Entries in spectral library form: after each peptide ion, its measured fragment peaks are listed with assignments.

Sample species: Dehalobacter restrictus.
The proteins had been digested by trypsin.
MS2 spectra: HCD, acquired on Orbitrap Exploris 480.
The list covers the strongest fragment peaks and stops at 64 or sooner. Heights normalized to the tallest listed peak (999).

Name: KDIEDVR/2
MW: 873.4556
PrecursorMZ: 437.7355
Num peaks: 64
110.071 999
112.087 111 R-17 immonium
116.071 54
120.081 252
129.102 644
130.086 169
136.076 111
141.102 141
147.113 169
155.081 50
158.092 113 y1-17
159.076 75
166.114 56
169.097 79
175.119 791 y1
177.124 62
195.088 131
200.139 177
201.123 73
203.103 51
212.103 103
221.103 114
226.119 87 b2-18
227.103 72 b2-17
234.169 59
251.151 67
267.111 52
274.188 818 y2
290.146 137
322.188 153
331.220 156
343.209 260
354.182 50
380.193 70
389.215 50 y3
394.196 124
402.240 75
402.709 415
420.251 88
429.225 100 parent-17^2
429.719 52
452.225 85
474.198 101
501.241 126
501.280 71
518.257 136 y4
541.285 136
545.233 51
584.315 134
601.281 93 b5
614.325 172
631.340 269 y5
648.313 138
680.325 55
688.351 78
689.345 189
690.333 152
699.416 55
707.376 76
719.346 52
727.411 57
737.353 358
746.367 594 y6
771.382 123
Match confidence: 0.99

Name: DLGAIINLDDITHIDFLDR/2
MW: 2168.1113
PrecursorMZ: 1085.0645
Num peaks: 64
120.081 201 F immonium
129.102 185
136.076 239
175.119 265 y1
185.129 142
185.164 108
197.128 116
200.139 134
201.124 156 a2
212.103 137
217.138 105
228.134 179
229.119 188 b2
242.150 171 internal LGA
243.134 111
245.132 169
284.123 113
286.141 494 b3
325.188 133
342.202 224
357.177 999 b4
371.139 423
374.174 238
400.256 671
452.212 117
456.227 144
470.224 140
470.262 374 b5
473.244 241
484.223 429
487.256 114
488.304 96
493.279 107
550.299 324 y4
586.326 120
597.307 243
608.307 141
665.328 180 y5
690.161 104
695.333 160
712.334 224
731.434 153
749.387 251
759.370 109
776.394 175
778.409 246 y6
794.404 295
850.441 163 y14^2
862.476 221
869.469 294
906.983 99 y15^2
907.486 143 b9-18
915.467 198 y7
1016.514 272 y8
1077.041 138
1129.603 143 y9
1193.654 735
1244.623 160 y10
1306.737 147
1359.654 240 y11
1569.745 126 y13-17
1586.787 275 y13
1587.799 322 y13 iso1
1699.867 179 y14
Match confidence: 0.99

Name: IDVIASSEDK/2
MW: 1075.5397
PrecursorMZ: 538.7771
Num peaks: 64
110.071 80
120.081 31
129.102 242 y1-18
130.086 72 y1-17
136.076 88
147.113 115 y1
157.098 20
157.134 40 internal IA-28
159.077 20 internal AS
175.119 41
183.113 96
185.129 32 internal IA
185.165 191 internal VI-28
187.108 38 internal DV-28
201.124 253 a2
212.103 17
213.160 67 internal VI
215.103 49 internal DV
217.083 22 internal SE
226.118 40
226.156 23
228.098 32
229.119 636 b2
244.130 23 y2-18
262.140 229 y2
282.182 48
284.197 23 internal VIA
300.157 18
300.192 46 a3
310.178 17 b3-18
328.187 345 b3
332.109 44 internal SED
357.140 28
371.229 20 internal VIAS
373.172 65 y3-18
375.152 23 internal ASSE
391.182 74 y3
395.265 35
399.223 58 internal DVIA
413.276 21
419.141 49 internal SSED
426.194 17
478.214 178 y4
485.267 19
490.178 68
503.293 25
547.235 38 y5-18
565.246 388 y5
603.263 32
616.376 34
618.273 77 y6-18
636.283 999 y6
657.357 42
674.316 35
731.353 36 y7-18
749.367 666 y7
779.439 27
830.425 25 y8-18
848.436 362 y8
851.375 56
866.470 26
945.454 18 y9-18
950.428 30
963.462 398 y9
Match confidence: 0.99

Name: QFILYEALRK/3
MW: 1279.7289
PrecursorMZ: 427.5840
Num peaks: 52
110.071 12
120.081 89 F immonium
136.076 292 Y immonium
141.113 12
147.113 10 y1
175.119 11
186.092 14
199.181 59 internal IL-28
212.176 20
227.176 24 internal IL
230.129 24
231.113 103
233.165 23 internal FI-28
244.172 26 y4^2
248.140 21 a2
249.160 68 internal LY-28
258.124 68 b2-18
259.109 12 b2-17
261.160 14 internal FI
265.119 29 internal YE-28
269.187 23
276.134 15 b2
277.155 23 internal LY
288.203 21
293.114 15 internal YE
299.687 29 y5-18^2
303.214 22 y2
359.240 49
367.270 227
371.208 100 b3-18
372.191 15 b3-17
372.217 25
382.215 12
389.219 25 b3
390.224 57 y6^2
409.292 999
416.298 48 y3
421.580 17 parent-18^3
446.766 54 y7^2
456.296 21
470.272 27 internal EALR
470.310 11 y4-17
484.291 85 b4-18
487.335 189 y4
488.283 47
598.366 41 y5-18
616.377 212 y5
647.355 24 b5-18
651.346 30
764.429 12
779.440 183 y6
892.526 48 y7
Match confidence: 0.99

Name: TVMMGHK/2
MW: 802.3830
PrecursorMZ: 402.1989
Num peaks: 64
110.071 265 H immonium
112.087 22
115.087 30
120.081 18
128.107 47
129.102 421 y1-18
130.086 426 y1-17
136.076 21
147.113 477 y1
155.118 41
156.077 35
158.093 18
167.093 58 internal GH-28
173.128 999 a2
175.119 181
195.088 82 internal GH
201.124 190 b2
213.098 20
215.139 40
225.099 17
227.114 52
244.141 26
260.197 48
266.162 44 y2-18
272.136 36
284.172 92 y2
302.141 17 y5^2
306.156 21
310.176 21
323.183 23 y3-18
326.128 31 internal MGH
326.181 24
331.234 24
341.193 118 y3
344.139 19
364.126 22
373.202 25
385.220 47
429.174 135
444.257 32
447.236 28
455.226 28
457.169 92 internal MMGH
472.254 270
475.179 63
486.270 25
493.263 41
515.294 166
526.266 23
543.288 843
559.343 21
562.261 22
585.264 72
603.273 450 y5
606.325 21
628.377 414
641.339 32
656.303 20
656.372 344
673.297 31
673.401 36
674.393 29
690.321 19
702.342 36 y6
Match confidence: 0.95